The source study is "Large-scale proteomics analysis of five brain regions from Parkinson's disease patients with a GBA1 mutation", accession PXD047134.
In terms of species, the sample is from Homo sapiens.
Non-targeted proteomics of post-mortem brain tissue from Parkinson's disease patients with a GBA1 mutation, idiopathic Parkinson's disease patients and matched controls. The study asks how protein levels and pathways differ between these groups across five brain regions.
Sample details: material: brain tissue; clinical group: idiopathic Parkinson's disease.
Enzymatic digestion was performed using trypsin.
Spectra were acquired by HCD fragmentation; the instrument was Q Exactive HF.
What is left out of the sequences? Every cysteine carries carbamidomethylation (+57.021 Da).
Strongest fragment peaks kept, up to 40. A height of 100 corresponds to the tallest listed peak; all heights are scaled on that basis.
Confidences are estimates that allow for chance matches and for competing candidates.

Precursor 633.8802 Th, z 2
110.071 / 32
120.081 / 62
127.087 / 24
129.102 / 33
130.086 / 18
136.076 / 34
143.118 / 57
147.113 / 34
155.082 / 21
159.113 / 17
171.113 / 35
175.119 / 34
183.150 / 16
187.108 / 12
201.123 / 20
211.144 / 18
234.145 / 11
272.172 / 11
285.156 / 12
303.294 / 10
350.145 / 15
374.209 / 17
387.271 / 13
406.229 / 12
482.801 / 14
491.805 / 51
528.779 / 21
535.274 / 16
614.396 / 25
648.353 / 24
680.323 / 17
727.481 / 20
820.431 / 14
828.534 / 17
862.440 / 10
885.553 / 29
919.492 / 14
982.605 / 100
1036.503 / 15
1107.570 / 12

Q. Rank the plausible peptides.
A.
* GLNPGTLNILVR | 99%

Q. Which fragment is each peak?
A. {"y9": 982.61, "a2": 143.12, "y9(2+)": 491.81, "b2": 171.11, "y1": 175.12, "y8": 885.55, "y5": 614.40, "internal-PG-CO": 127.09, "internal-PG": 155.08, "y6": 727.48, "y7": 828.53, "y9-H2O(2+)": 482.80, "y3": 387.27, "b3": 285.16}

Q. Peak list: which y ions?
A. y1, y3, y5, y6, y7, y8 and y9.

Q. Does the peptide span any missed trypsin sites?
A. It has none.

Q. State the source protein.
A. Receptor-type tyrosine-protein phosphatase kappa (PTPRK, Q15262), residues 117 to 128.